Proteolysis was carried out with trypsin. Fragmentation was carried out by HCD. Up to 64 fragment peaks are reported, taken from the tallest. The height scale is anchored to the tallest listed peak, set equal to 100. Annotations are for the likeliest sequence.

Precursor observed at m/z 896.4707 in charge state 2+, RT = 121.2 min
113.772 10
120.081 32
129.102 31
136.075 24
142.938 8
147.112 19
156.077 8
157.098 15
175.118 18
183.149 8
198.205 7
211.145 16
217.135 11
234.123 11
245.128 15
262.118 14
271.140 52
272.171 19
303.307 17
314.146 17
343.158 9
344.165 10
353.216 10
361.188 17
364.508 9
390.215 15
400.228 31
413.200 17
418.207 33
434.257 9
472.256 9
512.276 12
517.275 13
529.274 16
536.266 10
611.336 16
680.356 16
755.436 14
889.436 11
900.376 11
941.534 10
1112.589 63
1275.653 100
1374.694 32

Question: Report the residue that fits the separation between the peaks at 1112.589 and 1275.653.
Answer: gap=163.064; residue=tyrosine (Y); residue mass=163.063

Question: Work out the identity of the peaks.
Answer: 120.08: immonium F, 129.10: a2, 136.08: immonium Y, 157.10: b2, 175.12: y1, 234.12: int(NF-CO), 262.12: int(NF), 271.14: b3, 272.17: y2, 361.19: int(VNF), 390.22: a4, 400.23: y4, 418.21: b4, 517.28: b5, 529.27: y5, 755.44: y7, 941.53: y8, 1112.59: y10, 1275.65: y11, 1374.69: y12

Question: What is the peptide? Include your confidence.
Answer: {"GVNFVYGNWLIEGAPR": 0.90}

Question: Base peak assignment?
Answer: m/z 1275.653 is identified as y11, representing the last 11 residues (YGNWLIEGAPR), charge 1+.

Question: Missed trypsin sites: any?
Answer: Zero missed sites.

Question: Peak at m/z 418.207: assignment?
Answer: mz=418.207; ion=b4; description=the first 4 residues (GVNF), charge 1+

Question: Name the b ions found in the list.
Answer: b2, b3, b4 and b5.